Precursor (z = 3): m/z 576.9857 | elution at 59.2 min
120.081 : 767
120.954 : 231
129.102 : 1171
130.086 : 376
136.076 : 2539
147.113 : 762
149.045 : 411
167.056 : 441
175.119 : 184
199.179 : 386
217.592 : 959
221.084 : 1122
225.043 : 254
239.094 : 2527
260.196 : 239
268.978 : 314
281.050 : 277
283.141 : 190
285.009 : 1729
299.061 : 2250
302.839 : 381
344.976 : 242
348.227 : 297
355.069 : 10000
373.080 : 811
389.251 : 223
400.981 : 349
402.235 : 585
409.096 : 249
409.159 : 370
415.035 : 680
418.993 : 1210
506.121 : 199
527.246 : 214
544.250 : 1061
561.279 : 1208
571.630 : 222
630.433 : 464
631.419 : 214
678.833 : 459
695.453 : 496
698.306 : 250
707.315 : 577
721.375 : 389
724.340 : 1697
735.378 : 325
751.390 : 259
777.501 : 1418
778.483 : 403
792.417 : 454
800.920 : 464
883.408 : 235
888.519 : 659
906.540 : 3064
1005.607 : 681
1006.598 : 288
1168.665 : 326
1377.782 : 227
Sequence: KGNFNYVEFTRILK
Confidence in the match: very strong, 99%
Modified residues: none
Mass error: -0.4 ppm
Intensity explained: 39%
Backbone bonds with an ion: 9 of 13
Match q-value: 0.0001
Source protein: Myosin regulatory light polypeptide 9 (Myl9, Q9CQ19)
Residues: 151-164
Species: Mus musculus
Measured neutral mass: 1727.935 Da
Residues the ladder does not order: G2-N5, T10-R11
Annotated peaks:
* 906.540 = y7+
* 136.076 = immonium Y
* 724.340 = b6+
* 777.501 = y6+
* 561.279 = b5+
* 129.102 = y1-H2O+
* 544.250 = b5-NH3+
* 120.081 = immonium F
* 147.113 = y1+
* 1005.607 = y8+
* 888.519 = y7-H2O+
* 707.315 = b6-NH3+
* 630.433 = y5+
* 800.920 = y13++
* 678.833 = b11++
* 792.417 = y13-NH3++
* 130.086 = y1-NH3+
* 1168.665 = y9+
* 735.378 = b12++
* 260.196 = y2+
* 389.251 = y6++
* 283.141 = b3-NH3+

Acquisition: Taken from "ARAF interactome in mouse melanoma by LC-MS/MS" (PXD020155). This one is from Mus musculus. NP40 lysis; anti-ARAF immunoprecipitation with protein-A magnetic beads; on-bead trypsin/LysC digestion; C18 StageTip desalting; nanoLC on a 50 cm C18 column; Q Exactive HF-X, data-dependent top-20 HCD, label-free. The sample: strain: NRAS-mutated mouse melanoma cells; material: cultured melanoma cells; medium: HAM F-12 with 10% fetal bovine serum; extract: anti-ARAF immunoprecipitation, on-bead tryptic digest. The peptides come from proteins digested with trypsin. The instrument was Q Exactive HF-X, and the fragmentation method was HCD.